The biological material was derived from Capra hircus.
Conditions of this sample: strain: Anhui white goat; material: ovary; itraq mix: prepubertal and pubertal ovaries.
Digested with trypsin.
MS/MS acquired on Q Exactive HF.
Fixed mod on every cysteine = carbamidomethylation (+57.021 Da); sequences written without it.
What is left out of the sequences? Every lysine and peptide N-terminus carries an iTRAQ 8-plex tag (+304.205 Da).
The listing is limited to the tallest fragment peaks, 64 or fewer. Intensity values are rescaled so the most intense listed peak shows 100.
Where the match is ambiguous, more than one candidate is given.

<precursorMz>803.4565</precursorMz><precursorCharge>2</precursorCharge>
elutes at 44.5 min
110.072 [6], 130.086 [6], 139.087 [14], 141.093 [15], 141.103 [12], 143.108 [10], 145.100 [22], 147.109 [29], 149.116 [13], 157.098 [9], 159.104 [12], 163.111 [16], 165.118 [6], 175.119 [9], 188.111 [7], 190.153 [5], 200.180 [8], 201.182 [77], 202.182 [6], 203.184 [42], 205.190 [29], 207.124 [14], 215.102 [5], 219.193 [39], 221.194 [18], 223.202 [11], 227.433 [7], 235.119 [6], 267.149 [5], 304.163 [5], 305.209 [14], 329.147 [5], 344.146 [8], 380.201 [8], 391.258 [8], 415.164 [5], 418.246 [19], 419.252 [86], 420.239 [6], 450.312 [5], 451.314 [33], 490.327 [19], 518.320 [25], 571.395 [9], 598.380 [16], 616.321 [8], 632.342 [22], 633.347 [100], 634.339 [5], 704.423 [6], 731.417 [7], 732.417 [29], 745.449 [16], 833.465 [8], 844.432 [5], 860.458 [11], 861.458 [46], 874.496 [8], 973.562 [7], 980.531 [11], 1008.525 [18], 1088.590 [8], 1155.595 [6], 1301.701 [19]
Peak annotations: 451.31 y1+ +K, 598.38 y2+ +F, 745.45 y3+ +F, 874.50 y4+ +E, 973.56 y5+ +V, 1088.59 y6+ +D, 419.25 b1+ +N, 518.32 b2+ +V, 633.35 b3+ +D, 732.42 b4+ +V, 861.46 b5+ +E, 1008.53 b6+ +F, 1155.60 b7+ +F, 616.32 b3-NH3+, 844.43 b5-NH3+, 391.26 a1+, 490.33 a2+, 704.42 a4+, 833.47 a5+, 980.53 a6+, 215.10 int(VD), 344.15 int(DVE), 305.21 whole tag
Putative peptide: NVDVEFFK
Assignment confidence: 0.99
Competing matches: none found
Modified residues: only the fixed ones
Molecular formula: C61[13C]14H116N16[15N]2O20
Calculated monoisotopic mass: 1604.9024 Da
Mass error: -2.4 ppm
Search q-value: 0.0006
Protein match: Microtubule associated protein 1B (MAP1B, A0A452EI94)
Precursor neutral mass: 1604.898 Da
Order taken from the database: none